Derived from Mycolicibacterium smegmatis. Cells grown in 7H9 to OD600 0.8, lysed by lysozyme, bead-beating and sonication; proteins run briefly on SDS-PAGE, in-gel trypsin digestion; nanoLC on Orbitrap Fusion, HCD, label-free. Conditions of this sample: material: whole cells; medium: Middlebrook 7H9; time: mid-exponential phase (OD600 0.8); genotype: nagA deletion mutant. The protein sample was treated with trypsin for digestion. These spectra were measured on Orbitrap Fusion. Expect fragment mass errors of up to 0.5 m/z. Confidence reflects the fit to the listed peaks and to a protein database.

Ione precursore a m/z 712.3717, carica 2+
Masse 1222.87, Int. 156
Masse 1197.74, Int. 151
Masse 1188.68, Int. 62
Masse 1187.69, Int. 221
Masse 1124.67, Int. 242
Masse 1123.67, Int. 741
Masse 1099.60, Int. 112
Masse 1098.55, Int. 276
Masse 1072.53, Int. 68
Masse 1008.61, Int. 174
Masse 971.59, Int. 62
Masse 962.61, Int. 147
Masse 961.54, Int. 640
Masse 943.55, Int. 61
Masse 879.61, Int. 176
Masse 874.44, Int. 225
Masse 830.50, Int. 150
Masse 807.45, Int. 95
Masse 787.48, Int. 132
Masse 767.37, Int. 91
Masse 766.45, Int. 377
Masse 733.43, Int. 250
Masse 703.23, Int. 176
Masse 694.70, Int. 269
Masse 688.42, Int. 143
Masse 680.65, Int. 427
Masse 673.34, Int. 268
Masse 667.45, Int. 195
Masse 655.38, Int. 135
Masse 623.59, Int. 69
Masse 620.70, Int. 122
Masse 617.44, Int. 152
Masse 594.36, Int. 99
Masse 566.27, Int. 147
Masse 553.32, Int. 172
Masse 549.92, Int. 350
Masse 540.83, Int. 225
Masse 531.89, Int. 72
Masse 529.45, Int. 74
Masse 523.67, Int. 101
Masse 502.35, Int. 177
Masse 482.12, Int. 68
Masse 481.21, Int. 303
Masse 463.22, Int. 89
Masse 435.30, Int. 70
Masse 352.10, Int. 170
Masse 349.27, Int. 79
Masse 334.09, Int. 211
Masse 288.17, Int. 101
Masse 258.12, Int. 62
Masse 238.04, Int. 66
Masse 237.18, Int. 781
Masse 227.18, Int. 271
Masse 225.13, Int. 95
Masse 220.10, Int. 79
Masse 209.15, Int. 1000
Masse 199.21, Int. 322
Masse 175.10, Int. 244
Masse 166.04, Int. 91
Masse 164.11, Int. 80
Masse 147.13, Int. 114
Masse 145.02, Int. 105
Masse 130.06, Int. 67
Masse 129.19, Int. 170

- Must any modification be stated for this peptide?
  Yes. Reportable: oxidation on M12.

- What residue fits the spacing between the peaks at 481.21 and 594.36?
  Delta = 113.15; match: leucine or isoleucine (L/I) (residue mass 113.08).

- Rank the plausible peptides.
  HVDEIGGVPVVM(ox)R (99%)

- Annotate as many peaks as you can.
  - 175.10: y1+
- 209.15: a2+
- 220.10: b2-NH3+
- 237.18: b2+
- 334.09: b3-H2O+
- 352.10: b3+
- 463.22: b4-H2O+
- 481.21: b4+
- 482.12: b4+ M+1
- 502.35: y4-H2O+ or b10++
- 566.27: a5+
- 594.36: b5+
- 617.44: y5+
- 703.23: precursor-H2O++
- 807.45: b8+
- 830.50: y8+
- 943.55: y9+
- 1072.53: y10+
- 1187.69: y11+
- 1188.68: y11+ M+1